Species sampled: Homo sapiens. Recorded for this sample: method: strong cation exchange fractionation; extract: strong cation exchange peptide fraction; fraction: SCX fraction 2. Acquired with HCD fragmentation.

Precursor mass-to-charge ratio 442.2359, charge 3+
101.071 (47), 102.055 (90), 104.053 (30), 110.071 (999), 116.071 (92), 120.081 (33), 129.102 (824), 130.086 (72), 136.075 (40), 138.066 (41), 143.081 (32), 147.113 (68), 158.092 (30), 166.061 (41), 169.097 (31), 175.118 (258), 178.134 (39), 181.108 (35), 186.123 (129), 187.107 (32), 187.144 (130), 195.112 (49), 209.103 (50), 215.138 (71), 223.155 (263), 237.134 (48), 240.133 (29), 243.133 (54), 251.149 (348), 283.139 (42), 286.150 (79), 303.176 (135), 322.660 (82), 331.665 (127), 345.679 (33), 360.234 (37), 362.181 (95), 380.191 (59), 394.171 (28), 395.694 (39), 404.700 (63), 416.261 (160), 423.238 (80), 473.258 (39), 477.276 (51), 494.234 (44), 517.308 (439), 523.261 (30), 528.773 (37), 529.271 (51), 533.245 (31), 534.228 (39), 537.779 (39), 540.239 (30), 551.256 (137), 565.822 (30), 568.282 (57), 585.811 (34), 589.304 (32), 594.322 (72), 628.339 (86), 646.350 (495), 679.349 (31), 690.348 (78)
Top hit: HLENGKETLQR, 99%
Precursor error: -2.7 ppm
Intensity explained: 69%
Cleavages seen: 10 of 10
Order not shown by the fragments: none
Fragment matches: 110.071 immonium H; 646.350 y5; 517.308 y4; 251.149 b2; 223.155 a2; 175.118 y1; 416.261 y3; 551.256 b5; 303.176 y2; 187.144 internal TL-CO; 186.123 internal GK; 331.665 b6-NH3++; 362.181 b3-H2O; 102.055 immonium E; 628.339 y5-H2O; 286.150 y2-NH3; 594.322 y10++; 215.138 internal TL; 404.700 b7++; 380.191 b3; 243.133 internal LE; 529.271 y9-NH3++; 101.071 immonium Q; 494.234 b4; 537.779 y9++; 395.694 b7-H2O++; 473.258 y8++; 534.228 b5-NH3; 528.773 y9-H2O++; 585.811 y10-NH3++; 679.349 b6; 533.245 b5-H2O; 523.261 a5; 158.092 y1-NH3